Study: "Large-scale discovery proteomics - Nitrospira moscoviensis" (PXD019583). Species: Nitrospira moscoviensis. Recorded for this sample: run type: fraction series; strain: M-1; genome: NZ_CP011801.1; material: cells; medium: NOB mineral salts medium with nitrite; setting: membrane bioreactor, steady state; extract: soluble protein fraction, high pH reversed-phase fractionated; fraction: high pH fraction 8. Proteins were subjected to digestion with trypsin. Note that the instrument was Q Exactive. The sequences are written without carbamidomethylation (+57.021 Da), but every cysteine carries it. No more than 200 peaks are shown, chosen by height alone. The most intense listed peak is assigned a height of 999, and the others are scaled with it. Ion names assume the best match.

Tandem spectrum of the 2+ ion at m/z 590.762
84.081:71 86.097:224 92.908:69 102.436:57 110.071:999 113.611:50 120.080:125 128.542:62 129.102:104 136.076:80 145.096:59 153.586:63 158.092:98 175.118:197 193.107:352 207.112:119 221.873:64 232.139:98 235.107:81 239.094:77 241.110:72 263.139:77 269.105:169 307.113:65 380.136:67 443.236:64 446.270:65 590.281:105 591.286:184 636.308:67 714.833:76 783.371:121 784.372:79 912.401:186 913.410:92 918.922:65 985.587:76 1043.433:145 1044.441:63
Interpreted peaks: 175.118: y1 +R, 232.139: y2 +G, 636.308: y5 +FQE, 783.371: y6 +F, 269.105: b2 +HM, 158.092: y1-NH3, 380.136: b3-H2O, 241.110: a2, 110.071: imm. H, 120.080: imm. F, 784.372: y6 isotope
Best hit: HMEFFQEGR
ID confidence: 99%
Mods: none | Elemental formula: C52H73N15O15S | Share of listed intensity explained: 43% | Bond coverage: 5 of 8 | Taxon: Nitrospira moscoviensis | Order not fixed by the main ion series: H1-M2, F5-E7